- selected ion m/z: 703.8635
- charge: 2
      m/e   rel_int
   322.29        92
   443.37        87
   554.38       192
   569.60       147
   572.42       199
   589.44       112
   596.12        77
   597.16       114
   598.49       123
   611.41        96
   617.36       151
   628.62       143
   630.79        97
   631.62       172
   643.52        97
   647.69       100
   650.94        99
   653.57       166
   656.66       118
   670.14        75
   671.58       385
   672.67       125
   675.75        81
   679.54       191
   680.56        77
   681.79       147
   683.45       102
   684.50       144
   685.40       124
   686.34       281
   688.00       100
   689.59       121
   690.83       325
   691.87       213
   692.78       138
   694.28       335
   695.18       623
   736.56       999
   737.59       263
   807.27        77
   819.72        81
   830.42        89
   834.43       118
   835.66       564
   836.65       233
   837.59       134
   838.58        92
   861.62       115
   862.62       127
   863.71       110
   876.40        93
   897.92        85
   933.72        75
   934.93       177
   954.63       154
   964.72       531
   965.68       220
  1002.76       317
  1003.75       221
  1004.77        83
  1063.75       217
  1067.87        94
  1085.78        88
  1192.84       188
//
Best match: LTEVEVGDELFR
Estimated confidence: 0.99
Lower-ranked matches: -
PTMs: none | Calculated mass: 1405.7089 Da | Mass error: +2.5 ppm | Explained intensity: 51% | Protein's organism: Selaginella moellendorffii | Observed mass: 1405.712 Da
Ion assignments: 322.29 y2 +FR, 679.54 y5 +DEL, 736.56 y6 +G, 835.66 y7 +V, 964.72 y8 +E, 1063.75 y9 +V, 1192.84 y10 +E, 597.16 y10²⁺, 647.69 y11²⁺ +T, 443.37 b4, 572.42 b5 +E, 671.58 b6 +V, 1085.78 b10, 554.38 b5-H2O, 653.57 b6-H2O, 954.63 b9-H2O, 643.52 a6, 695.18 p-H2O²⁺, 672.67 b6 iso1, 680.56 y5 iso1, 737.59 y6 iso1, 836.65 y7 iso1, 965.68 y8 iso1

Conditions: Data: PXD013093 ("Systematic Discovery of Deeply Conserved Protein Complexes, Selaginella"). The biological source of the sample is Selaginella moellendorffii. The sample: run type: fraction series; material: green tissue; extract: native protein extract, size exclusion chromatography; fraction: SEC fraction 20. Protease for the digest: trypsin. Tandem mass spectra were obtained on Orbitrap Fusion Lumos. Fragment masses are of low resolution, good to about 0.5 m/z.